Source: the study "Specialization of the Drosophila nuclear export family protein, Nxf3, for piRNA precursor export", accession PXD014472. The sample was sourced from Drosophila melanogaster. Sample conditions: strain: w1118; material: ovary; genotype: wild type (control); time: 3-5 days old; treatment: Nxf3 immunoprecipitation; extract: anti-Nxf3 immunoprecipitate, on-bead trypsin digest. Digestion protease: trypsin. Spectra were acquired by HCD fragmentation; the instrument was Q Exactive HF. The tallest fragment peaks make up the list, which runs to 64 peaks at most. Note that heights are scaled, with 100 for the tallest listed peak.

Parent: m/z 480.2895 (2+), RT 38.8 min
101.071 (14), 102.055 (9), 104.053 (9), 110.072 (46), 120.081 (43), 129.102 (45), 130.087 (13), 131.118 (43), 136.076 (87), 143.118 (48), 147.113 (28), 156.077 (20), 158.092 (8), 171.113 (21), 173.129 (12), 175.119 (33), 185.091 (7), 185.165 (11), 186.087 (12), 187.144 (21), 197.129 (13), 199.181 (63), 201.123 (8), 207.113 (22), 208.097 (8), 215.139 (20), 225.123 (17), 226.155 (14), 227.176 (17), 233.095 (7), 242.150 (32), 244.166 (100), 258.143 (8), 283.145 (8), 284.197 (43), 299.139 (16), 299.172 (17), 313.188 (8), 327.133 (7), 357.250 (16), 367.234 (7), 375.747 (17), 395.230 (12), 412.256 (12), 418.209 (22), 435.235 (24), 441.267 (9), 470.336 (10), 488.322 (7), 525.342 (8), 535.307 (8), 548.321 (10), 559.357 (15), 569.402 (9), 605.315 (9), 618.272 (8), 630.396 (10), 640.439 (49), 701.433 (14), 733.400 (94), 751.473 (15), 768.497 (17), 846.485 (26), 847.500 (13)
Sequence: ILGQIPYR (very strong, 99%)
PTMs: none; Precursor mass error: +4.6 ppm; Bonds covered: 6 of 7; Observed mass: 958.564 Da; Order taken from the database: P6-Y7
Peak assignments:
101.071 14 imm. Q
102.055 9 none
104.053 9 none
110.072 46 none
120.081 43 none
129.102 45 none
130.087 13 none
131.118 43 none
136.076 87 imm. Y
143.118 48 none
147.113 28 none
156.077 20 none
158.092 8 y1-NH3
171.113 21 none
173.129 12 none
175.119 33 y1
185.091 7 none
185.165 11 none
186.087 12 none
187.144 21 none
197.129 13 none
199.181 63 a2
201.123 8 none
207.113 22 none
208.097 8 none
215.139 20 none
225.123 17 none
226.155 14 none
227.176 17 b2
233.095 7 none
242.150 32 none
244.166 100 none
258.143 8 none
283.145 8 none
284.197 43 b3
299.139 16 none
299.172 17 internal LGQ
313.188 8 none
327.133 7 none
357.250 16 none
367.234 7 none
375.747 17 none
395.230 12 b4-NH3
412.256 12 b4
418.209 22 y3-NH3
435.235 24 y3
441.267 9 none
470.336 10 none
488.322 7 none
525.342 8 b5
535.307 8 none
548.321 10 y4
559.357 15 none
569.402 9 none
605.315 9 none
618.272 8 none
630.396 10 none
640.439 49 none
701.433 14 none
733.400 94 y6
751.473 15 none
768.497 17 none
846.485 26 y7
847.500 13 none